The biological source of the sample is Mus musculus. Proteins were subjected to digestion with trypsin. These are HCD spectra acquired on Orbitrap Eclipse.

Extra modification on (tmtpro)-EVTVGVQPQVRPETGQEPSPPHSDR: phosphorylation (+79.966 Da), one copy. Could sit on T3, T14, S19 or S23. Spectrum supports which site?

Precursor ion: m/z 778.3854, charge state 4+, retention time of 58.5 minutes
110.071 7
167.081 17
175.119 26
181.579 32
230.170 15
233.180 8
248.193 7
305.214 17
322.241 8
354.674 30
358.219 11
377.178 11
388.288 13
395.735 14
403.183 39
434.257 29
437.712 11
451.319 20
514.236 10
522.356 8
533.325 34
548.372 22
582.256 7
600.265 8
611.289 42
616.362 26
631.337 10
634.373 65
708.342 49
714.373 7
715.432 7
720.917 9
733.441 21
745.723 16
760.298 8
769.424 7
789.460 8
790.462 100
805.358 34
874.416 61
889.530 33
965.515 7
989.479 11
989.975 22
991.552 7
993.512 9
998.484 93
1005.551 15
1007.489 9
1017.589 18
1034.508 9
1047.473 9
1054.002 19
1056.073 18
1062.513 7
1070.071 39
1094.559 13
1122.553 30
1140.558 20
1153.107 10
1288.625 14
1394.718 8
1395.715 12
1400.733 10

Judged by y6++ at 354.674, y5+ at 611.289 and y6+ at 708.342, the fit is to S19 and not to S23. Evidence: b16++ at 1005.551 and b17++ at 1070.071. Fits S19. Does not fit T14. b3+ at 634.373, b5+ at 790.462 and b17++ at 1070.071 can be explained by S19 but not by T3. The modification sits at S19, so the peptide is (tmtpro)-EVTVGVQPQVRPETGQEPS(ph)PPHSDR.

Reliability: firm
Fragment matches: y1+ 175.119, y3+ 377.178, y4+ 514.236, y5+ 611.289, y6+ 708.342, y6++ 354.674, y18++ 1047.473, b1+ 434.257, b2+ 533.325, b3+ 634.373, b4+ 733.441, b5+ 790.462, b6+ 889.530, b7+ 1017.589, b16++ 1005.551, b17++ 1070.071, y8-H3PO4+ 874.416, y8-H3PO4++ 437.712, y18-H3PO4++ 998.484, y19-H3PO4++ 1062.513, y21-H3PO4++ 1140.558, b3-H2O+ 616.362, b4-H2O+ 715.432, b19-H3PO4++ 1153.107, immonium H 110.071, whole tag 305.214